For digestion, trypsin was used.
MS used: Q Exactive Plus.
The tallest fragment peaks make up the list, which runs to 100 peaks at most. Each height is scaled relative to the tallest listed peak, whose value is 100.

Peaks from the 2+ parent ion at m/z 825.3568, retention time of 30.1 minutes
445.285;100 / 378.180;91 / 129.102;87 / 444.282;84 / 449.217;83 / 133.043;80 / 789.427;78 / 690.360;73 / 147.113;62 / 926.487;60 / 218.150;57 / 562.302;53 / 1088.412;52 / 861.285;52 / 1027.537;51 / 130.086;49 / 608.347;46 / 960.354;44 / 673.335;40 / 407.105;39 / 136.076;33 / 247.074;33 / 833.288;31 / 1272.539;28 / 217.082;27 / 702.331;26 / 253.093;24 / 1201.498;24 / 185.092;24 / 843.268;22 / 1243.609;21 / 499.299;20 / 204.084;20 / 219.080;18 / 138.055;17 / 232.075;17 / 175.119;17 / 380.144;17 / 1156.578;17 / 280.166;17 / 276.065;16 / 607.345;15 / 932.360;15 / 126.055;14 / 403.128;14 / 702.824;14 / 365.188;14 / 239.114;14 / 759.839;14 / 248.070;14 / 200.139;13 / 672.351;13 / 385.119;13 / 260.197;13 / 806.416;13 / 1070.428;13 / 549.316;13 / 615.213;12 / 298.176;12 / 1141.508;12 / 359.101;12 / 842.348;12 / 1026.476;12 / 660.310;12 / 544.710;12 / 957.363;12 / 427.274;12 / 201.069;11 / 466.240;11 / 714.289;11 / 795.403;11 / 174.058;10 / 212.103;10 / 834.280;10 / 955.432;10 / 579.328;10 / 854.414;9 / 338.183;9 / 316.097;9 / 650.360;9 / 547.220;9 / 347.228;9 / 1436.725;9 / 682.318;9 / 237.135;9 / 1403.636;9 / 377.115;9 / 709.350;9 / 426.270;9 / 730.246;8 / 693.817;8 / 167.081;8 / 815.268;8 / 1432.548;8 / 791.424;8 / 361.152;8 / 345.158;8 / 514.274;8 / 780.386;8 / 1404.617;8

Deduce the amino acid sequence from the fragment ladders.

Precursor m/z 825.3568 at 2+ works out to 1648.699 Da neutral mass.

y series | from C-terminus | start H2O + H+ (19.018):
y1 147.113: +128.095 = K
y2 218.150: +71.037 = A
y3 378.180: +160.030 = C(+57.02)
y4 449.217: +71.037 = A
y5 562.302: +113.085 = L/I
y6 690.360: +128.058 = Q
y7 789.427: +99.067 = V
y8 926.487: +137.060 = H
y9 1027.537: +101.050 = T
y10 1156.578: +129.041 = E
y11 1243.609: +87.031 = S
y12 1403.636: +160.027 = C(+57.02)
Step from the final y ion to the whole peptide (MH+): 246.07 = a gap, perhaps D + M

The b ions, taken from the N-terminus, build up from a proton (1.007):
b2 247.074: +246.067 = a gap, perhaps D + M
b3 407.105: +160.031 = C(+57.02)
b ion 861.285: +454.180 = an unassigned stretch
b ion 960.354: +99.069 = V
b ion 1088.412: +128.058 = Q
b ion 1201.498: +113.086 = L/I
b ion 1272.539: +71.041 = A
Subtract the last b ion from the whole peptide (MH+, less water): 359.16 = an unassigned stretch

Partial sequence: {246.067}C[Carbamidomethyl]SETHVQLAC[Carbamidomethyl]AK. Each L may be isoleucine.

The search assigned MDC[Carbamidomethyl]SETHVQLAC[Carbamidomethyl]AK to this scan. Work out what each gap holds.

MD accounts for the 246.067 gap (calc. 246.067).
Total: 1648.701 Da calculated, 1648.699 Da from the precursor.

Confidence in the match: secure
Peak labels:
m/z 378.180: y3
m/z 129.102: y1-H2O
m/z 449.217: y4
m/z 133.043: immonium C(cam)
m/z 789.427: y7
m/z 690.360: y6
m/z 147.113: y1
m/z 926.487: y8
m/z 218.150: y2
m/z 562.302: y5
m/z 1088.412: b9
m/z 861.285: b7
m/z 1027.537: y9
m/z 130.086: y1-NH3
m/z 960.354: b8
m/z 673.335: y6-NH3
m/z 407.105: b3
m/z 247.074: b2
m/z 833.288: a7
m/z 1272.539: b11
m/z 217.082: internal SE
m/z 1201.498: b10
m/z 843.268: b7-H2O
m/z 1243.609: y11
m/z 219.080: a2
m/z 232.075: internal AC[Carbamidomethyl]
m/z 1156.578: y10
m/z 276.065: internal DC[Carbamidomethyl]
m/z 932.360: a8
m/z 239.114: internal TH
m/z 759.839: y13++
m/z 248.070: internal C[Carbamidomethyl]S
m/z 200.139: y2-H2O
m/z 359.101: internal C[Carbamidomethyl]SE-H2O
m/z 544.710: b9++
m/z 466.240: internal THVQ
m/z 338.183: internal THV
m/z 237.135: internal HV
m/z 1403.636: y12
m/z 377.115: internal C[Carbamidomethyl]SE
m/z 693.817: y12-NH3++
m/z 361.152: y3-NH3
m/z 345.158: internal LAC[Carbamidomethyl]
m/z 514.274: y9++